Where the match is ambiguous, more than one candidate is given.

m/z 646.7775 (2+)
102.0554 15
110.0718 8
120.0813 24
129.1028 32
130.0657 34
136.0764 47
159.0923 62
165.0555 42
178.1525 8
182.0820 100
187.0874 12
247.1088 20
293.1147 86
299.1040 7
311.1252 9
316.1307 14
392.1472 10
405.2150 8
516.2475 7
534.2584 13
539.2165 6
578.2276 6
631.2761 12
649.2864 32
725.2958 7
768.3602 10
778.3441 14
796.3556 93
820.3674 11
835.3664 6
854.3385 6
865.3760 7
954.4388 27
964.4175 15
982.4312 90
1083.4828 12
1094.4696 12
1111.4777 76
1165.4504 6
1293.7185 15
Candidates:
  KEFEDFWEY	secure, 99%
PTMs: none
Calculated monoisotopic mass: 1291.5397 Da
Mass error: +0.6 ppm
Explained intensity: 77%
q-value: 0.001
Source protein: DNA helicase MCM9 (MCM9, Q9NXL9)
Protein positions: 286-294
Protein's organism: Homo sapiens
Marked peaks: 182.08 is y1, 796.36 is b6, 982.43 is b7, 293.11 is y2-H2O, 1111.48 is b8, 159.09 is W immonium, 136.08 is Y immonium, 649.29 is b5, 954.44 is a7, 120.08 is F immonium, 102.06 is E immonium, 964.42 is b7-H2O, 778.34 is b6-H2O, 316.13 is internal-WE, 534.26 is b4, 1083.48 is a8, 631.28 is b5-H2O, 768.36 is a6, 392.15 is internal-FED, 311.13 is y2, 405.22 is b3, 516.25 is b4-H2O, 539.22 is internal-FEDF, 578.23 is internal-EDFW

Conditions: Organism: Homo sapiens. Sample details: strain: HCT116; material: colon cancer cells. Data were acquired on peptides that had not been treated with a protease. What were the spectra measured on? Orbitrap Fusion Lumos.